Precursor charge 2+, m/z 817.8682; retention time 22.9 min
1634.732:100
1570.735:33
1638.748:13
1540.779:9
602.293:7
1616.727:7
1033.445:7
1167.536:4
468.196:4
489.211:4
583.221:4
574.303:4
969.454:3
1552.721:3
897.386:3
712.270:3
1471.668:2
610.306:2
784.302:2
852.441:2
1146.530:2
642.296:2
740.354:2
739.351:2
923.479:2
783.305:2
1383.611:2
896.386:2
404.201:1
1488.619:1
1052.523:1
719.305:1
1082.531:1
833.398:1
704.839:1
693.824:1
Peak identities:
mz,ion
468.196,y3
583.221,y4
712.270,y5
783.305,y6
896.386,y7
1033.445,y8
1146.530,y9
642.296,y10++
1471.668,y12
489.211,b4
602.293,b5
739.351,b6
852.441,b7
923.479,b8
1052.523,b9
1167.536,b10
1488.619,b12
719.305,y6-CH4SO
1082.531,y9-CH4SO
574.303,a5
1634.732,precursor
Possible peptides:
#1 YSTHLHLAEDC[Propionamide]M[Oxidation]K (prob. 99%)
Calculated monoisotopic mass: 1633.7229 Da
Precursor error: -0.6 ppm
Intensity explained: 66%
Cleavages seen: 10 of 12
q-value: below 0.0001
From protein: Syntaxin-binding protein 1 (STXBP1, P61764)
Location: 344-356
Organism: Homo sapiens
Observed mass: 1633.722 Da
Order not fixed by the main ion series: S2-T3, C11-M12

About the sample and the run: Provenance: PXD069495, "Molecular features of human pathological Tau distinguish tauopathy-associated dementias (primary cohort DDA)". Sample source (organism): Homo sapiens. The sample: material: cerebral cortex; clinical group: chronic traumatic encephalopathy; extract: sarkosyl-insoluble fraction. Digestion: trypsin. Instrument | timsTOF Pro.